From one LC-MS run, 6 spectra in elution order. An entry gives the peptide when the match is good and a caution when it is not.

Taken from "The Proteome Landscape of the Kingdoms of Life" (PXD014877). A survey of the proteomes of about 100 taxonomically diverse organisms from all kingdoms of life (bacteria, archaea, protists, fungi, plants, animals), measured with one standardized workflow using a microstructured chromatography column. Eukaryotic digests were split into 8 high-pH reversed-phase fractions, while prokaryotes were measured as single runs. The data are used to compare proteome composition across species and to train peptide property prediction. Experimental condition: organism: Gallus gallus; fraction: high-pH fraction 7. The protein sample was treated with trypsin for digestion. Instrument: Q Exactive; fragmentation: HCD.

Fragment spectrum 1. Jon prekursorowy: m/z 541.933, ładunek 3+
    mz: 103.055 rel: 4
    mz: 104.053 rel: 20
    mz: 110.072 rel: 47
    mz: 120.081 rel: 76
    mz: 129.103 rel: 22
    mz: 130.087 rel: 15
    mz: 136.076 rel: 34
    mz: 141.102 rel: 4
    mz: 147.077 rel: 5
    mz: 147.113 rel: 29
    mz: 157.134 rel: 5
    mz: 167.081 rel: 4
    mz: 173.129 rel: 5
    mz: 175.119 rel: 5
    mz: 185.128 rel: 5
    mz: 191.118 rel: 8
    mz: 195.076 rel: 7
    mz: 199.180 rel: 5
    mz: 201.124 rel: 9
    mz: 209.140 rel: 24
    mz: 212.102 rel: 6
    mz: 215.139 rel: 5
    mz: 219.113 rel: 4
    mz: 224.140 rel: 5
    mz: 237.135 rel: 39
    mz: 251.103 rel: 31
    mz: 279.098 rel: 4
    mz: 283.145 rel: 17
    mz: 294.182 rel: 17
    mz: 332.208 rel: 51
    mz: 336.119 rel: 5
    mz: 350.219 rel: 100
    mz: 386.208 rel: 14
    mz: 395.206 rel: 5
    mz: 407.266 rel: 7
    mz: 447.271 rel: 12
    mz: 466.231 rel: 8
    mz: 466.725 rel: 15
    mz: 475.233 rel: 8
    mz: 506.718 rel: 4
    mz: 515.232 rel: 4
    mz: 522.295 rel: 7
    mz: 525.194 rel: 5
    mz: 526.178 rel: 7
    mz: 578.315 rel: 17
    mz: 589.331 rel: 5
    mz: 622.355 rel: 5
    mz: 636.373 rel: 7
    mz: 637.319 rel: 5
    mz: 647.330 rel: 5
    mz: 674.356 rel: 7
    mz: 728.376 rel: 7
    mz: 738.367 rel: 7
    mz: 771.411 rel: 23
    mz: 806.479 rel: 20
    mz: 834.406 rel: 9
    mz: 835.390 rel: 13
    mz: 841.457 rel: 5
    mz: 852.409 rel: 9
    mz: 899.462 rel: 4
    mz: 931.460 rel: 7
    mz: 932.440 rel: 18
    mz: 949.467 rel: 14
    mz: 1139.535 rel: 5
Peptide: unassigned
Neutral mass: 1622.777 Da

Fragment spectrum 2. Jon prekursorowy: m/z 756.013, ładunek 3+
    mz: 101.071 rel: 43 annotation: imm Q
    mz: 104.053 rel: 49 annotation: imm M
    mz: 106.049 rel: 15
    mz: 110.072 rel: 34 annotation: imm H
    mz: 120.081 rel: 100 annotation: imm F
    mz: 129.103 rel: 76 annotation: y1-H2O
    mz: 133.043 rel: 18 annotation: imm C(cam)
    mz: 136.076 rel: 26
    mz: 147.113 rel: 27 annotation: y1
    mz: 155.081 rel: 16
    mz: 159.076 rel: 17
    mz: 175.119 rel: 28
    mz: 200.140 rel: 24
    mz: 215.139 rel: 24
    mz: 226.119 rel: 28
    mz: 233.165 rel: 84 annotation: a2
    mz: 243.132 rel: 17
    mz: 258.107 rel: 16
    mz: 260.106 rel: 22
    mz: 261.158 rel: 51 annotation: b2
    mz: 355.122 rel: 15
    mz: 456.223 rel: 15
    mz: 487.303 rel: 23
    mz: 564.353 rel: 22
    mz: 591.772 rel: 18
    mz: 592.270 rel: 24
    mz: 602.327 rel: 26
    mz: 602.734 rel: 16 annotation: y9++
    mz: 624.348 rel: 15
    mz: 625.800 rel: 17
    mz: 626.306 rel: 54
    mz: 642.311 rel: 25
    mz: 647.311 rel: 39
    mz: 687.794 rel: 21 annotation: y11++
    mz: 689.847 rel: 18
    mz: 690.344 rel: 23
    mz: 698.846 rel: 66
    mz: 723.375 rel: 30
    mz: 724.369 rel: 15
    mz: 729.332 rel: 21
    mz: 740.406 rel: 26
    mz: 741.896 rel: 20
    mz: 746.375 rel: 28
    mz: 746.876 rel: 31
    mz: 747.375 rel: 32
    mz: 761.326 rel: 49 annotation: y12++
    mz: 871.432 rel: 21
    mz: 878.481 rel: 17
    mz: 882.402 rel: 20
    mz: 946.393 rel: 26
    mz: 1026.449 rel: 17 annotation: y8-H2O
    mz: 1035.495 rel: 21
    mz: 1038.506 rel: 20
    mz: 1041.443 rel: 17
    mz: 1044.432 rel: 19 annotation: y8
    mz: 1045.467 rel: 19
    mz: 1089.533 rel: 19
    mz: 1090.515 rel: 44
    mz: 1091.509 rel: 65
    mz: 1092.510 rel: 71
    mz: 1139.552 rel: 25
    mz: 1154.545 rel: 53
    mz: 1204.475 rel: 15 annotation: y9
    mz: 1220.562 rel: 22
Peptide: FIQENIFGIC[Carbamidomethyl]PH[Carbamidomethyl]M[Oxidation]TEDNK, 30%; else FIQENIFGIC[Carbamidomethyl]PHM[Oxidation]TE[Carbamidomethyl]DNK, 5%
Localization is not certain.
Neutral mass: 2265.017 Da

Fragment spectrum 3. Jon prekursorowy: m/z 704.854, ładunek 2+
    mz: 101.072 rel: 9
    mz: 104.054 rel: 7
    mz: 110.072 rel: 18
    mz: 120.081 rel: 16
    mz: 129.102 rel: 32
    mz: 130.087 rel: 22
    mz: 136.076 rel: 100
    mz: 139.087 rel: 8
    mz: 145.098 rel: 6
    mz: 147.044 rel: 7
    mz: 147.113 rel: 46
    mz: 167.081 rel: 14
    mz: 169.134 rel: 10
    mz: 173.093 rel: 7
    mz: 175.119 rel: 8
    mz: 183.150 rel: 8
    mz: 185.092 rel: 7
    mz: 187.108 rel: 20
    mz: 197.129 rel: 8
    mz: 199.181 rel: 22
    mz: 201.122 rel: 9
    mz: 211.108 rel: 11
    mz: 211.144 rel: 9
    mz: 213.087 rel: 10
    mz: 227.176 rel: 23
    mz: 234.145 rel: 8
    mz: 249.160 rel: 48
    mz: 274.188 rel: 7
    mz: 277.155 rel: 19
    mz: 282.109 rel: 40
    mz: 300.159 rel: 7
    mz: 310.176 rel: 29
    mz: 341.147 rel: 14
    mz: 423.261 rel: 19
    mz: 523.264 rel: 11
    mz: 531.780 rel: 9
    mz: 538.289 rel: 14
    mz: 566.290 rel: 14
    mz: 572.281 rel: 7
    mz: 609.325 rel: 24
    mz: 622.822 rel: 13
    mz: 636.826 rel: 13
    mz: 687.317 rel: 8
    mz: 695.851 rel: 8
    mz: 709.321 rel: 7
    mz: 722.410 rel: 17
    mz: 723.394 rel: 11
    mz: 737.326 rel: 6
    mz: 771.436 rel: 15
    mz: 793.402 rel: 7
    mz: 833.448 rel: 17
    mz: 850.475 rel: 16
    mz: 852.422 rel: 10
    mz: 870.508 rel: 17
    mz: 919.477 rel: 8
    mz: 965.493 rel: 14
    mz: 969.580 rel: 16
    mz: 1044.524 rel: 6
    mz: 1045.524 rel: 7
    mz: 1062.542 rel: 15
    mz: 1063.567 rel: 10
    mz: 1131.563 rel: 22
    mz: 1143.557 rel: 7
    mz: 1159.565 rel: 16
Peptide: no peptide assigned
Neutral mass: 1407.693 Da

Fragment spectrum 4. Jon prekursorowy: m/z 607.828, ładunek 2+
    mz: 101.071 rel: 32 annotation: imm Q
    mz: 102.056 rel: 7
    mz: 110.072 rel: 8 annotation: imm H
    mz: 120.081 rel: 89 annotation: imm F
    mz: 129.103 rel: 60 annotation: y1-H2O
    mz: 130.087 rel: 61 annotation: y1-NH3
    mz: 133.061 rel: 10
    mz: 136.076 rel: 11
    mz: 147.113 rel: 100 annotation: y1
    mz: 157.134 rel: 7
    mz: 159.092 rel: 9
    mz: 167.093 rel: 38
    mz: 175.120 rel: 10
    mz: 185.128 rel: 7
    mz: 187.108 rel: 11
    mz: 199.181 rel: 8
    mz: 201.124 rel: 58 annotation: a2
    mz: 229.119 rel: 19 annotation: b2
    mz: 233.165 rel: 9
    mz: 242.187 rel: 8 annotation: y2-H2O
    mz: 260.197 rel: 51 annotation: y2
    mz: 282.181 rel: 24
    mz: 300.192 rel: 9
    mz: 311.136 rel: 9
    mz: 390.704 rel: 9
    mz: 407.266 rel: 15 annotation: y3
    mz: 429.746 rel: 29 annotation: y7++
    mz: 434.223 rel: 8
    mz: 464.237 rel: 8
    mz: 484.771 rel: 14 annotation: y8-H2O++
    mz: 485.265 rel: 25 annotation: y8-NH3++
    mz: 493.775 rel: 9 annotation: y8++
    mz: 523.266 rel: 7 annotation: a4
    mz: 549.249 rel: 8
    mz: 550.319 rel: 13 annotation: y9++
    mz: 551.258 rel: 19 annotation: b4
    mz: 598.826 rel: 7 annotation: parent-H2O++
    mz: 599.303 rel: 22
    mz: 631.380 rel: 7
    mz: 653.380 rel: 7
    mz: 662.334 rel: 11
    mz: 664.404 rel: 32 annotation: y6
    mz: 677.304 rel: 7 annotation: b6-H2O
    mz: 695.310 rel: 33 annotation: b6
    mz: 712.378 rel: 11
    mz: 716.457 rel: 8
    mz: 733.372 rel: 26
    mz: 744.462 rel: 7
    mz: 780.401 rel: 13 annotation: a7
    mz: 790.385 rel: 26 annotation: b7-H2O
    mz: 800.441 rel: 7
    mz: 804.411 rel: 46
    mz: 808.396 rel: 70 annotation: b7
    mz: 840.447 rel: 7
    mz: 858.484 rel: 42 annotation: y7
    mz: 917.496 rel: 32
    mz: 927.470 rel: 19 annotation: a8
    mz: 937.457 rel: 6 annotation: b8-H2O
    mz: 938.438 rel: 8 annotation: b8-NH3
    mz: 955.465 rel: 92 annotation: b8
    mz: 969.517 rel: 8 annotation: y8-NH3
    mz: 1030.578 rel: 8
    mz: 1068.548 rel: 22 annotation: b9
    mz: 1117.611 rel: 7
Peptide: DLQH[Carbamidomethyl]GSLFLK, 75%
Neutral mass: 1213.641 Da

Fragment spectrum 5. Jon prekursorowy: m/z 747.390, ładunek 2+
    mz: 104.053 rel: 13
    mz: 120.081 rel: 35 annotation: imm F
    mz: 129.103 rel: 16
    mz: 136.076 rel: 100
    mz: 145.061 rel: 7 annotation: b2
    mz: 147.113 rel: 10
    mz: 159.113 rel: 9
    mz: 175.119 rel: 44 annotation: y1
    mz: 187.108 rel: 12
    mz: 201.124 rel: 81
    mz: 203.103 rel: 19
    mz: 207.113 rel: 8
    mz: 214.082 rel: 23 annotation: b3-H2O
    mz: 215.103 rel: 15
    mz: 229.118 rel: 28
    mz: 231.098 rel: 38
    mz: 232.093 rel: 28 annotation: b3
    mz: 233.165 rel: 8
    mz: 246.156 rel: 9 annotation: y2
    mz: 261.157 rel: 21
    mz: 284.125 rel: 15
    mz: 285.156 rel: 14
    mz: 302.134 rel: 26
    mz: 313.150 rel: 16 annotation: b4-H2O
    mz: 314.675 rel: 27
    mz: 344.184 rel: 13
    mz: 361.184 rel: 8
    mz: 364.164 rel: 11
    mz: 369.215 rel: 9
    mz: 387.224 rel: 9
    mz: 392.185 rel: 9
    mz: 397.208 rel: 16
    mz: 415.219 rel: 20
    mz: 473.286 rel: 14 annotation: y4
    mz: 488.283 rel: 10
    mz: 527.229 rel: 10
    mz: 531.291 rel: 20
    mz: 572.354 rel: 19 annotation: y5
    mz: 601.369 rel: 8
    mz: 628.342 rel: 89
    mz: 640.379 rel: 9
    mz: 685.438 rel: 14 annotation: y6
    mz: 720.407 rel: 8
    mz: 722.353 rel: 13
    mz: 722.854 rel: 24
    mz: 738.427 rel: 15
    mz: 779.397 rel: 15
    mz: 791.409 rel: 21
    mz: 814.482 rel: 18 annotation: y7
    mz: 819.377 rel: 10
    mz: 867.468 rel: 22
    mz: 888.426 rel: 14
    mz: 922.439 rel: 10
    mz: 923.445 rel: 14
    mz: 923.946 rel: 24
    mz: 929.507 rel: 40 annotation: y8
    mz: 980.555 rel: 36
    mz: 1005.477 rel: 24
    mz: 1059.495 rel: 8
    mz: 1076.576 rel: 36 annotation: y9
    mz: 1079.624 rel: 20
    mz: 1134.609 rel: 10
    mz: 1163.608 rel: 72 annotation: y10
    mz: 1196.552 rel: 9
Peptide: SGSVSFDEIVNIAR, 90%
Modifications: none
Chemical formula: C64H104N18O23
Protein's organism: Gallus gallus
Neutral mass: 1492.765 Da

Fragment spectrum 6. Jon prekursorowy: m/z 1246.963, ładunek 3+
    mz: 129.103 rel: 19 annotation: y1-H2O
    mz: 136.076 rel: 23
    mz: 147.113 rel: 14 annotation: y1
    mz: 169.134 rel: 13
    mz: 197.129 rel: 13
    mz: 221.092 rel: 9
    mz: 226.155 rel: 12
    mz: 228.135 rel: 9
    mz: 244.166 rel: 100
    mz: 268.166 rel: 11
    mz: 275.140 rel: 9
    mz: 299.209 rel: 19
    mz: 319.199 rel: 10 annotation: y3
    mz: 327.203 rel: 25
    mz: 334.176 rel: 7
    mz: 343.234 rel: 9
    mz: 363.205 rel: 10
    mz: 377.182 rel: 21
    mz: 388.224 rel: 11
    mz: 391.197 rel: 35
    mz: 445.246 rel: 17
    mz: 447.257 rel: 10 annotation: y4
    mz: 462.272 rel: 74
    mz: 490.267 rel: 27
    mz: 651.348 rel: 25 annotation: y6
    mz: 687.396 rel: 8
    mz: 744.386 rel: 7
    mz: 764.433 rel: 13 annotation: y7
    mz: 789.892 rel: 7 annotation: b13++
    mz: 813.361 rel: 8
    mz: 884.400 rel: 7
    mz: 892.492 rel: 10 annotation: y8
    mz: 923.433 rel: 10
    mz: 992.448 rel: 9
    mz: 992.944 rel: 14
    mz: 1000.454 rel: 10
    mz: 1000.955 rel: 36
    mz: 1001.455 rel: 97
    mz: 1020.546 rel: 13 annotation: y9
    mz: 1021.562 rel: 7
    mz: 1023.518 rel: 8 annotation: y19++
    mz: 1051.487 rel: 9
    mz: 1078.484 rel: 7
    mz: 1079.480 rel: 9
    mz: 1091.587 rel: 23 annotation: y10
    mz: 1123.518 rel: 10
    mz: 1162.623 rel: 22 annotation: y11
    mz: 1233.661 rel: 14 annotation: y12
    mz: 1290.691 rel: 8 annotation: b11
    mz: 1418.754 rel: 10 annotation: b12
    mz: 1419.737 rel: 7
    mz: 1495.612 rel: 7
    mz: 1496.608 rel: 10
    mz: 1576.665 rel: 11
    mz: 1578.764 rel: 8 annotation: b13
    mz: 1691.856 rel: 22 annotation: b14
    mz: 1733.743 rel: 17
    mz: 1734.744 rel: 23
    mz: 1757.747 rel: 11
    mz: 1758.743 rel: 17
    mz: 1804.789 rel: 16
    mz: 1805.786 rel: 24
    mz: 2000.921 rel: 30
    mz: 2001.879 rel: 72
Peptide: IVQTLQQHNDLQC[Carbamidomethyl]LPLSEEEQAAAQQLGFQTAK isolated at M+2, 90%
Modifications: carbamidomethylation on C13
Chemical formula: C160H258N46O55S
Protein's organism: Gallus gallus
Neutral mass: 3737.867 Da (M+2 peak)